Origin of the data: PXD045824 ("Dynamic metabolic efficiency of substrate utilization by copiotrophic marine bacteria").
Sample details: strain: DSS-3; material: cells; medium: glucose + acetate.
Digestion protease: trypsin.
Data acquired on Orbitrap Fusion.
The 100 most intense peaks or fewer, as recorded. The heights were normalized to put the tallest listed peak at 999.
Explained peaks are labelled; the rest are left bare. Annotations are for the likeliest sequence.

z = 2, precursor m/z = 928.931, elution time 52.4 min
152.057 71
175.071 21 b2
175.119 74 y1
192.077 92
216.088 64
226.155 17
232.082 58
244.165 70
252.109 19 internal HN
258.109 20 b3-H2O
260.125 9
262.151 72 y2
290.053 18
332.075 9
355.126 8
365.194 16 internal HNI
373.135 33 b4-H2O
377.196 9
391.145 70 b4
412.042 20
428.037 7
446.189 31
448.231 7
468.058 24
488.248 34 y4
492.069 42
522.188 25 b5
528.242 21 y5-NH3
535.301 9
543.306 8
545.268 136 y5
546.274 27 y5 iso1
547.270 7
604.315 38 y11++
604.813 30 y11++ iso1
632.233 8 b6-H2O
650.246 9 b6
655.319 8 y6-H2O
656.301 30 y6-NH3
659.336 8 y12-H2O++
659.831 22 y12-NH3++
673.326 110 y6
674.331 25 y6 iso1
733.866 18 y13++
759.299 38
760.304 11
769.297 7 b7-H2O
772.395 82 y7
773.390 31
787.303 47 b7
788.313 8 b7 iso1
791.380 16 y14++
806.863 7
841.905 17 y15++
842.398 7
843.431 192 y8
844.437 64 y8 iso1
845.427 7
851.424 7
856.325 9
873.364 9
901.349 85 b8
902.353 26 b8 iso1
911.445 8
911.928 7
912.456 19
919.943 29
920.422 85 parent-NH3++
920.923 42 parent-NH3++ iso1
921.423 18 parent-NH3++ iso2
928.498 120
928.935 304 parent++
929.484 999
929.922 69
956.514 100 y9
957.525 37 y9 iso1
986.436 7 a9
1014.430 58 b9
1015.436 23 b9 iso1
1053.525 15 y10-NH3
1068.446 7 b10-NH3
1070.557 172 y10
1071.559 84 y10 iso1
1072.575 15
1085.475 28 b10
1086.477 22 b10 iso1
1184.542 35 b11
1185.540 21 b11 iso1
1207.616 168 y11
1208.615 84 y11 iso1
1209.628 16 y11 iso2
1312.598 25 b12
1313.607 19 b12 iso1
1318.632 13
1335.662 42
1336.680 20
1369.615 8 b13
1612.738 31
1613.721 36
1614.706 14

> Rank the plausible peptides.
SSTDMQHNIAVQGPESR - 99%

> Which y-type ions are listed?
y1, y2, y4, y5, y6, y7, y8, y9, y10, y11, y13, y14 and y15.